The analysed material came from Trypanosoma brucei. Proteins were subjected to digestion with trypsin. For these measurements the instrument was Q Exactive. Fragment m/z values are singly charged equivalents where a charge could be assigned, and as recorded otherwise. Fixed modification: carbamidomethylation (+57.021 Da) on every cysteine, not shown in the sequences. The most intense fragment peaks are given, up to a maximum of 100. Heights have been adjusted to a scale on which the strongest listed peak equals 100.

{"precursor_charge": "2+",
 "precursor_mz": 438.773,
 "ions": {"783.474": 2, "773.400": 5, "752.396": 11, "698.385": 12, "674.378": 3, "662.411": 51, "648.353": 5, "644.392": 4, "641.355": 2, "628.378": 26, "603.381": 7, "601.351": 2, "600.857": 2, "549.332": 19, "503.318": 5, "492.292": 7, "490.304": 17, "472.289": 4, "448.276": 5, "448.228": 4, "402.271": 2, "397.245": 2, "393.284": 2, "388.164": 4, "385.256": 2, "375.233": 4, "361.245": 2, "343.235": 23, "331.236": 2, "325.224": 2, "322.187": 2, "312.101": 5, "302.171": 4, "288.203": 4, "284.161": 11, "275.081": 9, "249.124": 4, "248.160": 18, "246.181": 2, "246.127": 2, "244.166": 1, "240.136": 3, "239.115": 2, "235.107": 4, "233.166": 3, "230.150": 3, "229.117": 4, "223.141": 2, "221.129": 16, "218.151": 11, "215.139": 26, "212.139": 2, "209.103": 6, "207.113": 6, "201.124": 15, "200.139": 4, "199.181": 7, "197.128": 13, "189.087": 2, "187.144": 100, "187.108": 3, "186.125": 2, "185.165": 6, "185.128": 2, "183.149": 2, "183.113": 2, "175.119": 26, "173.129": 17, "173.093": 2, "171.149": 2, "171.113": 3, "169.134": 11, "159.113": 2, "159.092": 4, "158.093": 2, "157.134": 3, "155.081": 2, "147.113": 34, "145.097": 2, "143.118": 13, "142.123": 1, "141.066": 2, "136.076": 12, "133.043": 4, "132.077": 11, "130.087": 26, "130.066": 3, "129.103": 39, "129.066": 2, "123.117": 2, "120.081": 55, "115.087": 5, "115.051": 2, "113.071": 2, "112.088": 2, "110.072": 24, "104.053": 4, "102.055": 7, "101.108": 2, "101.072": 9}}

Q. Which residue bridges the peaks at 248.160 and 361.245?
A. The separation is 113.085, consistent with leucine or isoleucine (L/I) at residue mass 113.084.

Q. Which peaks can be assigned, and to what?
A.
  147.11 y1 +K
  248.16 y2 +T
  361.25 y3 +I
  448.28 y4 +S
  662.41 y6 +LT
  215.14 b2 +TL
  129.10 y1-H2O
  130.09 y1-NH3
  230.15 y2-H2O
  343.24 y3-H2O
  644.39 y6-H2O
  197.13 b2-H2O
  187.14 a2
  284.16 internal LTS-H2O
  302.17 internal LTS
  101.11 Imm-K

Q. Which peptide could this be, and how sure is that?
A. TLLTSITK (very strong, 99%)

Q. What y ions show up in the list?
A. y1, y2, y3, y4 and y6.

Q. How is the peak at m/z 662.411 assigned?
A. The ion y6 gives the peak at m/z 662.411; it corresponds to the last 6 residues (LTSITK), charge 1+.

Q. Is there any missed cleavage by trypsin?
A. Zero missed sites.

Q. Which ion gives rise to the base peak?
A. That peak, m/z 187.144, is a2: the first 2 residues (TL), charge 1+, minus CO.